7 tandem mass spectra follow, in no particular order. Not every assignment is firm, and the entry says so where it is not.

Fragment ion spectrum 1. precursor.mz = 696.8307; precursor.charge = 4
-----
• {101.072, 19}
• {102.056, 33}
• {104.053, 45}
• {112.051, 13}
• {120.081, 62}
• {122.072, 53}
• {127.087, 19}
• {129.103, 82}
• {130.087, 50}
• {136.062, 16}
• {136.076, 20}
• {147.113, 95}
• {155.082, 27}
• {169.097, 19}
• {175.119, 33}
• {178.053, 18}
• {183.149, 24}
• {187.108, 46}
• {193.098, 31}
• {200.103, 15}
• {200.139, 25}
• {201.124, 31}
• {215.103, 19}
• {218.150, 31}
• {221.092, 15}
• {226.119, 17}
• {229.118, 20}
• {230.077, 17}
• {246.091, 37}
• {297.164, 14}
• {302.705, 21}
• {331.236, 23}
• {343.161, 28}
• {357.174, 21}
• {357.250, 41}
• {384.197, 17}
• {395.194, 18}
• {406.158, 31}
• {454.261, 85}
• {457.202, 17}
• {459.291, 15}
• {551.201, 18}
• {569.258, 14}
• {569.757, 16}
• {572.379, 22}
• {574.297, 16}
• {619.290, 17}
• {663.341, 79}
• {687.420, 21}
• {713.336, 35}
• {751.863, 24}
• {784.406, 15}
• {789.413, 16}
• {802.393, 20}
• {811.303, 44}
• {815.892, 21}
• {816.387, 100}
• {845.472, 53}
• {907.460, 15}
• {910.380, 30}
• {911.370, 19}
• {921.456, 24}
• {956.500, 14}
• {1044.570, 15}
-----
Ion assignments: [(101.07, "Q immonium"), (102.06, "E immonium"), (104.05, "M immonium"), (129.10, "y1-H2O"), (130.09, "y1-NH3"), (147.11, "y1"), (200.14, "y2-H2O"), (201.12, "y2-NH3"), (218.15, "y2"), (297.16, "b3-H3PO4"), (331.24, "y3"), (343.16, "internal IND"), (357.17, "b8-H3PO4++"), (384.20, "b4-H3PO4"), (406.16, "b8++"), (457.20, "internal NIND"), (459.29, "y4"), (551.20, "b5-H2O"), (572.38, "y5"), (713.34, "b8-H3PO4"), (811.30, "b8"), (845.47, "y8"), (910.38, "b9"), (956.50, "y9-NH3"), (1044.57, "y10")]
Proposed sequence: RAS[+79.9663]SSANGVMNINDLEAQGTDLQIAK via the M+1 peak
Match probability: 50%
Also possible: RASS[+79.9663]SANGVMNINDLEAQGTDLQIAK via the M+1 peak (confidence 15%); RASSS[+79.9663]ANGVMNINDLEAQGTDLQIAK via the M+1 peak (confidence 10%)
The doubt is over which residue is modified.

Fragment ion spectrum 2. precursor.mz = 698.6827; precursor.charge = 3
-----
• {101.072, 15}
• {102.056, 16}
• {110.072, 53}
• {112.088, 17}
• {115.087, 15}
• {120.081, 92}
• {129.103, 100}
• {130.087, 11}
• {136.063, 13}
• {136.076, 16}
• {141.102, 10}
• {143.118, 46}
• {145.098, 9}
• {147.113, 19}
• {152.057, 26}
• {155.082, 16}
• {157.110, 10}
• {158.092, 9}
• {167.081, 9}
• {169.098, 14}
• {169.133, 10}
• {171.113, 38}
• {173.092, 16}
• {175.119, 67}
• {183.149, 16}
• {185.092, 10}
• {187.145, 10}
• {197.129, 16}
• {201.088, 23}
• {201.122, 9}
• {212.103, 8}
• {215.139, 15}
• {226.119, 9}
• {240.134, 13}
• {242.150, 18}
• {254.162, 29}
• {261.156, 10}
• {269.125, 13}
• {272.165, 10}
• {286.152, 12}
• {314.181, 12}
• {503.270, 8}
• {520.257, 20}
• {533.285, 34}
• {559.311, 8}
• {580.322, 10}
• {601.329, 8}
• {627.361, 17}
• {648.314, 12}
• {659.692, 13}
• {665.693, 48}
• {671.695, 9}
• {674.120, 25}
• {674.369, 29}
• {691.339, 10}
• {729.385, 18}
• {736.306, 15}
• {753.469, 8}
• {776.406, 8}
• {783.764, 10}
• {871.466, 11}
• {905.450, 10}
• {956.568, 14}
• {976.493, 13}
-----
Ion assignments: [(101.07, "Q immonium"), (102.06, "a1"), (112.09, "R-NH3 immonium"), (120.08, "F immonium"), (157.11, "y1-H2O"), (158.09, "y1-NH3"), (175.12, "y1"), (212.10, "internal GPG"), (269.13, "b2-NH3"), (286.15, "b2"), (533.29, "y5"), (580.32, "b5-H3PO4"), (648.31, "y6"), (665.69, "prec-H3PO4+++"), (674.37, "b12-H3PO4++"), (776.41, "y7"), (905.45, "y8"), (976.49, "y9")]
Proposed sequence: ERPKS[+79.9663]PTQLAEKDGPGFR via the M+1 peak
Match probability: 75%
Also possible: ERPKSPT[+79.9663]QLAEKDGPGFR via the M+1 peak (confidence 10%)
The doubt is over which residue is modified.
Organism: Neurospora crassa

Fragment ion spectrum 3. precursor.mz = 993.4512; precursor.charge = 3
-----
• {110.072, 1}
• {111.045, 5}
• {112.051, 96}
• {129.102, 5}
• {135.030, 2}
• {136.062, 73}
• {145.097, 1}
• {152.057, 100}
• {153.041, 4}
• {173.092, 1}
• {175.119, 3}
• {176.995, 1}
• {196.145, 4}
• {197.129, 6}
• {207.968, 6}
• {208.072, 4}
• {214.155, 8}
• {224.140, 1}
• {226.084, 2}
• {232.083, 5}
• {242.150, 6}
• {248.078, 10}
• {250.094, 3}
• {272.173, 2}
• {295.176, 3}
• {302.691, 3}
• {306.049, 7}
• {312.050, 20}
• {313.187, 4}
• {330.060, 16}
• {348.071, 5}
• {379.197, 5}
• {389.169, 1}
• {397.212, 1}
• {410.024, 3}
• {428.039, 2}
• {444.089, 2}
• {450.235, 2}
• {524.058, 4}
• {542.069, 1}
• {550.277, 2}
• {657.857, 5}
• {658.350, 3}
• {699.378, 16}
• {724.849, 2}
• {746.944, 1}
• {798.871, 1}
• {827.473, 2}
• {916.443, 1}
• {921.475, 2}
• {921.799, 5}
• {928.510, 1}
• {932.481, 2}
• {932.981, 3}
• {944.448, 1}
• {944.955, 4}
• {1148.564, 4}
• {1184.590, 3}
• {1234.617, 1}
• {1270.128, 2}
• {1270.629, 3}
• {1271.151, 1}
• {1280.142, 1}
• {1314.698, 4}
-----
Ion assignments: [(175.12, "y1"), (214.16, "a2"), (224.14, "b2-H2O"), (242.15, "b2"), (295.18, "b3-H2O"), (313.19, "b3"), (397.21, "b4-NH3"), (657.86, "y13++"), (699.38, "y7"), (827.47, "y8"), (1314.70, "y13")]
Proposed sequence: QLATAS[+79.9663]SSGNPSRSGT[+79.9663]PSTTTKPAGPTTR via the M+2 peak
Match probability: 20%
Also possible: QLAT[+79.9663]ASSSGNPSRSGT[+79.9663]PSTTTKPAGPTTR via the M+2 peak (confidence 10%); QLATAS[+79.9663]SSGNPSRS[+79.9663]GTPSTTTKPAGPTTR via the M+2 peak (confidence 5%); QLATASS[+79.9663]SGNPSRSGT[+79.9663]PSTTTKPAGPTTR via the M+2 peak (confidence 5%)
The doubt is over which residue is modified.

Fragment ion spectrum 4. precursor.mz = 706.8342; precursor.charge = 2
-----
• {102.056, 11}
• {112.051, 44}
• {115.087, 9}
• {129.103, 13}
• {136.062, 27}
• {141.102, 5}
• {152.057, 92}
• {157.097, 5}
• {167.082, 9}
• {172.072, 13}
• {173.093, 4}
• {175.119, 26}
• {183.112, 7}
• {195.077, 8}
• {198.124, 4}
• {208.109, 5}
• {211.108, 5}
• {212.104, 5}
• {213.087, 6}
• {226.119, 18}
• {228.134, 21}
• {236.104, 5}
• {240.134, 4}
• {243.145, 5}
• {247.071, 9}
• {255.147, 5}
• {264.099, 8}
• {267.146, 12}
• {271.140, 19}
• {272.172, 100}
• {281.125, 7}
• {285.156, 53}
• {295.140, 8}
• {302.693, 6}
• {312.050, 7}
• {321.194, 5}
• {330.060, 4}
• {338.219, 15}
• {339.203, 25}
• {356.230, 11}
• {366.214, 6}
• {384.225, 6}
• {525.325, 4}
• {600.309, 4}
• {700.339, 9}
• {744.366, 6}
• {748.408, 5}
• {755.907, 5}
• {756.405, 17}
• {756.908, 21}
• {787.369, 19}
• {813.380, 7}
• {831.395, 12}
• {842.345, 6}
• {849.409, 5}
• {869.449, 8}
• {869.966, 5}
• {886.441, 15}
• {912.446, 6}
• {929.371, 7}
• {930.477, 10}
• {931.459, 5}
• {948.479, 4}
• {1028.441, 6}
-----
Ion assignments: [(175.12, "y1"), (211.11, "b2-NH3"), (228.13, "b2"), (255.15, "y2-NH3"), (267.15, "b3-H2O"), (271.14, "internal NGV"), (272.17, "y2"), (285.16, "b3"), (356.23, "a4"), (366.21, "b4-H2O"), (384.23, "b4"), (600.31, "y6-H3PO4"), (744.37, "y8-H3PO4"), (831.40, "y9-H3PO4"), (842.35, "y8"), (929.37, "y9"), (1028.44, "y10")]
Proposed sequence: LNGVVSGSGSTT[+79.9663]PR via the M+1 peak
Match probability: 65%
Also possible: LNGVVSGSGS[+79.9663]TTPR via the M+1 peak (confidence 20%); LNGVVSGSGST[+79.9663]TPR via the M+1 peak (confidence 5%)
The doubt is over which residue is modified.
Organism: Neurospora crassa

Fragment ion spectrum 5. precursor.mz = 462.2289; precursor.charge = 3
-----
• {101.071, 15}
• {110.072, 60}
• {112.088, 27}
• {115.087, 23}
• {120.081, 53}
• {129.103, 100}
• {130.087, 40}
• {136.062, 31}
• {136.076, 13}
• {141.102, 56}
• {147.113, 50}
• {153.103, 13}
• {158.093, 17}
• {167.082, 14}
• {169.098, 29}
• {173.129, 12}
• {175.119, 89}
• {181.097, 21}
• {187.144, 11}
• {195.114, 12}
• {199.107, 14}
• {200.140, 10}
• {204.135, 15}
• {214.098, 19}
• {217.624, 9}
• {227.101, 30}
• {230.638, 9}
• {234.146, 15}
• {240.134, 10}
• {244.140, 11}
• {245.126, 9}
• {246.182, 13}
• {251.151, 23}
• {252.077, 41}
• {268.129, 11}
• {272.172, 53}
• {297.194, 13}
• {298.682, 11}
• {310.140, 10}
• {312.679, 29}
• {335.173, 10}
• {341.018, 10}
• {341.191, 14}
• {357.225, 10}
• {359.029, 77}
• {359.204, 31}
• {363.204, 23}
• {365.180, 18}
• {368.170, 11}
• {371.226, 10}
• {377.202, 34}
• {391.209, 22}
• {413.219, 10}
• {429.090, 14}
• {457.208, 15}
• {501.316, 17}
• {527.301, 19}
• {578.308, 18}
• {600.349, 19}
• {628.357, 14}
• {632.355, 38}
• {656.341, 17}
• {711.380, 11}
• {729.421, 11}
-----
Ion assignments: [(129.10, "y1-H2O"), (130.09, "y1-NH3"), (147.11, "y1"), (169.10, "b4-NH3++"), (204.14, "y2"), (217.62, "y4++"), (297.19, "b3"), (335.17, "y3"), (391.21, "b9-H3PO4++")]
Proposed sequence: KPAGSS[+79.9663]IGTAVMGK via the M+1 peak
Match probability: 30%
Also possible: KPAGSSIGT[+79.9663]AVMGK via the M+1 peak (confidence 20%); KPAGS[+79.9663]SIGTAVMGK via the M+1 peak (confidence 15%)
The doubt is over which residue is modified.

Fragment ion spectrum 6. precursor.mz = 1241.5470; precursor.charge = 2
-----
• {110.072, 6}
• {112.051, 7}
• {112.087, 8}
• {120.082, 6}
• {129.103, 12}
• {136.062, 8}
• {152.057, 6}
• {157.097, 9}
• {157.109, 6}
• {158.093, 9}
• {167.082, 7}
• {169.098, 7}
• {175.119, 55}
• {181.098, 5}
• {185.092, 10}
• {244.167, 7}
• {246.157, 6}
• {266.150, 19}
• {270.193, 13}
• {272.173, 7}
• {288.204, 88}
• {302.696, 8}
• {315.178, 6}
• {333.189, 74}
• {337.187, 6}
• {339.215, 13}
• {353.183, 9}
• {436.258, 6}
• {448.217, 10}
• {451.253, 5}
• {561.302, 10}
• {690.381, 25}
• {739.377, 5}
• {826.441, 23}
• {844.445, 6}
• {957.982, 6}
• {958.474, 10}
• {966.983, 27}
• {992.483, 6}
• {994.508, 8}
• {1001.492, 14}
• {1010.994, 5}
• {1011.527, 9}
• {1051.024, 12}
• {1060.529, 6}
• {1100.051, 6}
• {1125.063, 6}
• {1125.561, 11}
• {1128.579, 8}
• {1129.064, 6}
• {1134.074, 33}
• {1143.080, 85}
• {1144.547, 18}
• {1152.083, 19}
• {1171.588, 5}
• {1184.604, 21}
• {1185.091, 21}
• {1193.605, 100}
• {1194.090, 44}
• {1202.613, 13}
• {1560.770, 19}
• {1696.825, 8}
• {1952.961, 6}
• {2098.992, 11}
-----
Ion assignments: [(112.09, "R-NH3 immonium"), (120.08, "F immonium"), (157.11, "y1-H2O"), (158.09, "y1-NH3"), (167.08, "b2-H3PO4"), (175.12, "y1"), (246.16, "y2"), (266.15, "b3-H3PO4"), (315.18, "y3-H2O"), (333.19, "y3"), (353.18, "b4-H3PO4"), (448.22, "y4"), (561.30, "y5"), (739.38, "y13-H3PO4++"), (966.98, "y18-H3PO4++")]
Proposed sequence: S[+79.9663]PVSPTAGEFTFAPRQS[+79.9663]LDSAR via the M+1 peak
Match probability: 45%
Also possible: SPVS[+79.9663]PTAGEFTFAPRQS[+79.9663]LDSAR via the M+1 peak (confidence 35%); S[+79.9663]PVSPTAGEFT[+79.9663]FAPRQSLDSAR via the M+1 peak (confidence 5%)
The doubt is over which residue is modified.
Organism: Neurospora crassa

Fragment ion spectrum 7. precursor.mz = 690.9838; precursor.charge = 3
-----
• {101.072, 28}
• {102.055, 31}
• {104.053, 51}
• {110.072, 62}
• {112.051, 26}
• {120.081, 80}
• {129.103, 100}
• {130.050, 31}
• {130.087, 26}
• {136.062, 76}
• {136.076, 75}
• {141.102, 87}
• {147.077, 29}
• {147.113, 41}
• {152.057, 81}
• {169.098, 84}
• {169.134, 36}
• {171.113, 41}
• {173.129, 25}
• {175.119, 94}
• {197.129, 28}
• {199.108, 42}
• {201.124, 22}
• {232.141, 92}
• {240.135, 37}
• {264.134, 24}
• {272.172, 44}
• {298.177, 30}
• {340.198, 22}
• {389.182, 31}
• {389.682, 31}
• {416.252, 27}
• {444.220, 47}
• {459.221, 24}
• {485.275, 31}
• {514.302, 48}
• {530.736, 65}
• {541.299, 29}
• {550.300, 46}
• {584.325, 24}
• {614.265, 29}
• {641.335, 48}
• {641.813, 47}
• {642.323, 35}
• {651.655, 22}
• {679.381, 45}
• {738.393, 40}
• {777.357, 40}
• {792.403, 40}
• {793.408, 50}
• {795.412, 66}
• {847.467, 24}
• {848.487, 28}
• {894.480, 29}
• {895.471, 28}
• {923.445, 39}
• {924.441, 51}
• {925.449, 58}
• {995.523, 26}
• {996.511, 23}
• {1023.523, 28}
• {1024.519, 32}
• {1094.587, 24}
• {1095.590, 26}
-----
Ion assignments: [(101.07, "a1"), (110.07, "H immonium"), (136.08, "Y immonium"), (175.12, "y1"), (584.33, "y5"), (641.34, "y6"), (738.39, "y7"), (795.41, "y8"), (894.48, "y9")]
Proposed sequence: QNSY[+79.9663]RPPHDVGPGPSPQR via the M+2 peak
Match probability: 70%
Also possible: QNS[+79.9663]YRPPHDVGPGPSPQR via the M+2 peak (confidence 10%)
The doubt is over which residue is modified.

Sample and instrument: The sample analysed here came from Neurospora crassa. Digested with trypsin. Instrument = Q Exactive.